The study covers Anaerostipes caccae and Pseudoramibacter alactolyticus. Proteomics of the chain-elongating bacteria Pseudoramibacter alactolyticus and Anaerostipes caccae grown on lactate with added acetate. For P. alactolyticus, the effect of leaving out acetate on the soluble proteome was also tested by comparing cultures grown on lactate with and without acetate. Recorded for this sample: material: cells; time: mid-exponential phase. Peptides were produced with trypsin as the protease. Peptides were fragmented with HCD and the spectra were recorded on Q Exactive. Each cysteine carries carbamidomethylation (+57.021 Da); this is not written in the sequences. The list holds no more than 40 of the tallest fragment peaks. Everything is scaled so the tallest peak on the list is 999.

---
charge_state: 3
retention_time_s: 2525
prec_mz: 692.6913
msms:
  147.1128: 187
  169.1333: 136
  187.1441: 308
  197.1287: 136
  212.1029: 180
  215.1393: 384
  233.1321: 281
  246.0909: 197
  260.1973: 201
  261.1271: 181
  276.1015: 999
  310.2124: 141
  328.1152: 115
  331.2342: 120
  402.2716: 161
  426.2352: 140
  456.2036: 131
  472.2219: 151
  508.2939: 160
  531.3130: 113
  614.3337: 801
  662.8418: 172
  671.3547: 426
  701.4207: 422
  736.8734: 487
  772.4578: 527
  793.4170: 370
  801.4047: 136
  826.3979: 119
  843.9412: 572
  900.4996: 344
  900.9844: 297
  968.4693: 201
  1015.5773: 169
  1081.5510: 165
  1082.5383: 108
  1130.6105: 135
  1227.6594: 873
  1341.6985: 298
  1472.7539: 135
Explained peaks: 276.1015 is b3; 1227.6594 is y12; 614.3337 is y12^2; 843.9412 is y16^2; 772.4578 is y8; 736.8734 is y14^2; 671.3547 is y13^2; 701.4207 is y7; 215.1393 is int. LT; 793.4170 is y15^2; 187.1441 is int. LT-CO; 1341.6985 is y13; 233.1321 is int. M(ox)L-CO; 260.1973 is y2; 246.0909 is int. MN; 147.1128 is y1; 261.1271 is int. M(ox)L; 212.1029 is b3-CH4SO; 662.8418 is y13-NH3^2; 1015.5773 is y10; 402.2716 is y4; 508.2939 is y10^2; 472.2219 is b5-H2O; 426.2352 is b5-CH4SO; 197.1287 is int. LT-H2O; 1130.6105 is y11; 1472.7539 is y14; 331.2342 is y3; 328.1152 is int. PDD; 531.3130 is y5
Hits:
#1 GAM(ox)LTIMNPDDKAGLEAALK selected as M+1 (0.99)
Modifications: oxidation on M3 | Elemental formula: C88H151N23O30S2 | Calculated monoisotopic mass: 2074.0439 Da | Matched intensity: 84% | Bond coverage: 15 of 19 | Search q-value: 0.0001 | Protein: Electron transfer flavoprotein small subunit (ANACAC_00252, B0M9N0) | Location: 28-47 | Order not shown by the fragments: G1-M3, D11-K12, G14-L15